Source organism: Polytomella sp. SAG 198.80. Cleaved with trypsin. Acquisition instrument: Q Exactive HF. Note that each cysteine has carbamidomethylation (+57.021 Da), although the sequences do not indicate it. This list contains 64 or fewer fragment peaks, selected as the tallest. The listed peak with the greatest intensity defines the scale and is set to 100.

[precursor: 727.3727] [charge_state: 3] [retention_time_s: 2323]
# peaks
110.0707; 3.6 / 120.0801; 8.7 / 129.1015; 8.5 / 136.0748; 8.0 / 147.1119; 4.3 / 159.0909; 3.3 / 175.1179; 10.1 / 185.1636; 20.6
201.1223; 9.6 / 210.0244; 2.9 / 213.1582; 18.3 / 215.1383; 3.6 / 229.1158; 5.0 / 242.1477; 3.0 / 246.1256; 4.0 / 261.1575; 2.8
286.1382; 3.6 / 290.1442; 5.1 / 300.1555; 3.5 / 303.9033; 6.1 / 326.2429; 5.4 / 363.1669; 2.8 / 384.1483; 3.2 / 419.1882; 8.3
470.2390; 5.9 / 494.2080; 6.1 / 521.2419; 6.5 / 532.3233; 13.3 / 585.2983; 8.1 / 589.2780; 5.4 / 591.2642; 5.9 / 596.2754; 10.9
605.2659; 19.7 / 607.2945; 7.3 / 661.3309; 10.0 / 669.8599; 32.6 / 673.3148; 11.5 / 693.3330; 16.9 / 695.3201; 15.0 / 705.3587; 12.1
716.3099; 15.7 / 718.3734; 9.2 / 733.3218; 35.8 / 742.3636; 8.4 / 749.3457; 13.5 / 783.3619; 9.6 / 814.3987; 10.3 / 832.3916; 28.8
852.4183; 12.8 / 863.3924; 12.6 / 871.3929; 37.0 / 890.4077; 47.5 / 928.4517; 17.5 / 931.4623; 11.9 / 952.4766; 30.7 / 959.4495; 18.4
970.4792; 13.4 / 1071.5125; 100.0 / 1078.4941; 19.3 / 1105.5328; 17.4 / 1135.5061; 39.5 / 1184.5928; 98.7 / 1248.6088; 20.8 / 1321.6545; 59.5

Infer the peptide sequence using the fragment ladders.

Precursor m/z 727.3727, charge 3+, neutral mass 2179.096 Da.

y series, reading in from the C-terminus, initial value water plus a proton (19.018):
y1 175.1179: +156.1001 = R
y2 290.1442: +115.0263 = D
y3 419.1882: +129.0440 = E
y4 605.2659: +186.0777 = W
y5 733.3218: +128.0559 = Q
y6 832.3916: +99.0698 = V
y7 931.4623: +99.0707 = V
y8 1078.4941: +147.0318 = M(+15.99)
y9 1135.5061: +57.0120 = G
y10 1248.6088: +113.1027 = L/I
What is left from the last y ion to MH+: 931.49 = a gap that this step does not resolve

b series from the N-terminal end, starting value H+ (1.007):
b2 213.1582: +212.1509 = a gap, perhaps L/I + V
b3 326.2429: +113.0847 = L/I

Joining the ladders at b 326.2429 and y 1248.6088: 606.26 = a gap that this step does not resolve

Sequence with mass gaps: (212.1509 Da)L(606.26 Da)LGM(+15.99)VVQWEDR. L is written for L/I.

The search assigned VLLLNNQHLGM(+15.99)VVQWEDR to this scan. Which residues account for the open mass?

VL weighs 212.152, for the gap of 212.1509.
LNNQH weighs 606.287, for the gap of 606.26.
Its calculated mass is 2179.121 Da, and the precursor gives 2179.096.

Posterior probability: 99%
Peak assignments:
175.1179,y1
290.1442,y2
419.1882,y3
605.2659,y4
733.3218,y5
832.3916,y6
931.4623,y7
1078.4941,y8
1135.5061,y9
1248.6088,y10
693.3330,y11^2
871.3929,y14^2
213.1582,b2
326.2429,b3
1071.5125,y9-CH4SO
1321.6545,y11-CH4SO
661.3309,y11-CH4SO^2
185.1636,a2
494.2080,int NNQH
110.0707,imm(H)
159.0909,imm(W)